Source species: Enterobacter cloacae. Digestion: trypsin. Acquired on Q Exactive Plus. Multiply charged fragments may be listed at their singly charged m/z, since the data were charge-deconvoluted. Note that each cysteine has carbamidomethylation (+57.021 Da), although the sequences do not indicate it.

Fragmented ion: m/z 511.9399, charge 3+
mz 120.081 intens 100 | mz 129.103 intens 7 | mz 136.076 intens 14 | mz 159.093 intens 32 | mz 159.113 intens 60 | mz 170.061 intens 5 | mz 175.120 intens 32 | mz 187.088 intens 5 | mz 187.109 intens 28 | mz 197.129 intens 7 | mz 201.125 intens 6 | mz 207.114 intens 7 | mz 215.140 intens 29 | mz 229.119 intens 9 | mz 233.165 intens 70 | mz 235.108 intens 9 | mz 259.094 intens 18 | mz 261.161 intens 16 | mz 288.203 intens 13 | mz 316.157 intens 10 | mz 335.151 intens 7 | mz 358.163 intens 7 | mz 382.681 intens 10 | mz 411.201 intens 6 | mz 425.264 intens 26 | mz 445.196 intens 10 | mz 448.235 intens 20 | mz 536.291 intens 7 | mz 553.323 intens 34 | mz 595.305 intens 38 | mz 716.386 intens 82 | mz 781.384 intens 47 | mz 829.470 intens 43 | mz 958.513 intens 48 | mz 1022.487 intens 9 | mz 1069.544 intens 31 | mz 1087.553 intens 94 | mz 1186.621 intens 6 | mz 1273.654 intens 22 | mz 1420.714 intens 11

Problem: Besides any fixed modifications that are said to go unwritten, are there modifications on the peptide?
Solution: No modification to report.

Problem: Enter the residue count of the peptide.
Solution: Its length is 12 residues.

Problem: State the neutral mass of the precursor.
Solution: 1532.798 Da [(m/z − 1.00728) × 3].

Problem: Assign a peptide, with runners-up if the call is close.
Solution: IFSVEELYQHLR (firm)

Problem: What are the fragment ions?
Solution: {"imm. F": 120.081, "y8": 1087.553, "y5": 716.386, "a2": 233.165, "SV-CO internal": 159.113, "y7": 958.513, "y6": 829.470, "y4": 553.323, "y1": 175.120, "y8-H2O": 1069.544, "SV internal": 187.109, "y3": 425.264, "y10": 1273.654, "EE internal": 259.094, "b2": 261.161, "imm. Y": 136.076, "y2": 288.203, "y11": 1420.714, "SVEE internal": 445.196, "FS internal": 235.108, "VE internal": 229.119, "FS-CO internal": 207.114, "VEE internal": 358.163, "y4-NH3": 536.291, "y9": 1186.621, "VE-CO internal": 201.125}

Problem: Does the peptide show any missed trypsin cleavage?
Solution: Missed sites: 0.

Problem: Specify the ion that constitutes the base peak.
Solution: mz=120.081; ion=imm. F; description=the immonium ion of phenylalanine

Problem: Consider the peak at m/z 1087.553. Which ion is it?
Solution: m/z 1087.553: y8, the last 8 residues (EELYQHLR), charge 1+.